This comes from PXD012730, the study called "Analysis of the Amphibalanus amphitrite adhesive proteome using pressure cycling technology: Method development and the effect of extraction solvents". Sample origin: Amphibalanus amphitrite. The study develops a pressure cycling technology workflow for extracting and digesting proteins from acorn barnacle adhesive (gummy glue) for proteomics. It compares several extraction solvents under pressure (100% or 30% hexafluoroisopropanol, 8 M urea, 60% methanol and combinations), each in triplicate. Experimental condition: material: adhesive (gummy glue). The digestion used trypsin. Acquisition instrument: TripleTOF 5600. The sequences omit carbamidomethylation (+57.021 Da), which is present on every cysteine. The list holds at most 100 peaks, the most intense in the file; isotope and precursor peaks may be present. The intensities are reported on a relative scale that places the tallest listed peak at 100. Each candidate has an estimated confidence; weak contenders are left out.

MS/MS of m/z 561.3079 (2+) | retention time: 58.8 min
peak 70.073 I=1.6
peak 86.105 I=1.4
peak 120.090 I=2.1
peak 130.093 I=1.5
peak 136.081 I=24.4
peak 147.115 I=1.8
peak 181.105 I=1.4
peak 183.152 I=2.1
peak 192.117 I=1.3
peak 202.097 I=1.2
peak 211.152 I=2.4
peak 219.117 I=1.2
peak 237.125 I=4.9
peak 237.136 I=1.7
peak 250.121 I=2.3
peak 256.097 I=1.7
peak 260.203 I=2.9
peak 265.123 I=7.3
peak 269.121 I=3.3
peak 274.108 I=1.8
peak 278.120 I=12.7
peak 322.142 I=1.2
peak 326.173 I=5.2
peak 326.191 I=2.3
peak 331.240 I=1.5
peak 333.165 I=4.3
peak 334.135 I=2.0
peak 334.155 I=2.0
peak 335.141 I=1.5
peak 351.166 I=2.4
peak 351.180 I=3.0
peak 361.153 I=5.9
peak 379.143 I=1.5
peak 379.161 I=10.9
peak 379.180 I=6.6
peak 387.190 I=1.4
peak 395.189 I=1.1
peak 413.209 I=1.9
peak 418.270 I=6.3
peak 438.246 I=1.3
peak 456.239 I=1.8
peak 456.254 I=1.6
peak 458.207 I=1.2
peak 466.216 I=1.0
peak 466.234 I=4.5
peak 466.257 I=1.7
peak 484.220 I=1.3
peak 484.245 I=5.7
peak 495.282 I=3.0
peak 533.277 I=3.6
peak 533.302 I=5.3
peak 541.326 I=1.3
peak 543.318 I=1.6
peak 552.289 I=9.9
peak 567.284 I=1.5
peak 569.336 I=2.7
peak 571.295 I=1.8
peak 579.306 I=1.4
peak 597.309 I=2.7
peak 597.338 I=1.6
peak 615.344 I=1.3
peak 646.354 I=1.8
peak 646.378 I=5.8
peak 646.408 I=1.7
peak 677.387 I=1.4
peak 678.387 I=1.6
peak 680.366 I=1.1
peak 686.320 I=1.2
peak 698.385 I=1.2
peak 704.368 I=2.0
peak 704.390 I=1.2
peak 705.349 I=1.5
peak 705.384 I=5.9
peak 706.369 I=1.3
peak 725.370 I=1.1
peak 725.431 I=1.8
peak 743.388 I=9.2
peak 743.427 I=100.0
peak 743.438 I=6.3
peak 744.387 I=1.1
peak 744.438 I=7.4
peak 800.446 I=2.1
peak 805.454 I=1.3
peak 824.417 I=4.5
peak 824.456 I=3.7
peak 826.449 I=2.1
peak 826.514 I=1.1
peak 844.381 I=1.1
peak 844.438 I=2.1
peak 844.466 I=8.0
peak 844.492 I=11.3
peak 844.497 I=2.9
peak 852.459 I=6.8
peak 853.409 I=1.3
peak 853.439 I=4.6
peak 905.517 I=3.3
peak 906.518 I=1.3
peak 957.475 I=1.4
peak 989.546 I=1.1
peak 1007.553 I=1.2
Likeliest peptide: GGYTPLDSALK
Chance of being right: 0.99
Modifications: none
Formula: C50H80N12O17
Calculated mass: 1120.5764 Da
Mass error: +22.1 ppm
Explained intensity: 56%
Cleavages seen: 9 of 10
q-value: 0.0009
Protein: Apolipophorin (APLP_1, A0A6A4WKX6)
Position in protein: 3780-3790
Taxon: Amphibalanus amphitrite
Precursor neutral mass: 1120.601 Da
Marked peaks: 147.12 -> y1 | 260.20 -> y2 | 331.24 -> y3 | 418.27 -> y4 | 533.30 -> y5 | 646.38 -> y6 | 743.43 -> y7 | 844.47 -> y8 | 1007.55 -> y9 | 278.12 -> b3 | 379.16 -> b4 | 130.09 -> y1-NH3 | 725.43 -> y7-H2O | 826.45 -> y8-H2O | 989.55 -> y9-H2O | 495.28 -> y9-H2O^2 | 361.15 -> b4-H2O | 458.21 -> b5-H2O | 571.30 -> b6-H2O | 686.32 -> b7-H2O | 844.38 -> b9-H2O | 957.48 -> b10-H2O | 250.12 -> a3 | 351.17 -> a4 | 552.29 -> parent-H2O^2 | 237.13 -> internal YT-CO | 256.10 -> internal DSA-H2O | 265.12 -> internal YT | 274.11 -> internal DSA | 322.14 -> internal GYT | 326.17 -> internal PLD | 387.19 -> internal LDSA | 413.21 -> internal PLDS | 484.25 -> internal PLDSA | 597.34 -> internal PLDSAL | 744.44 -> y7+i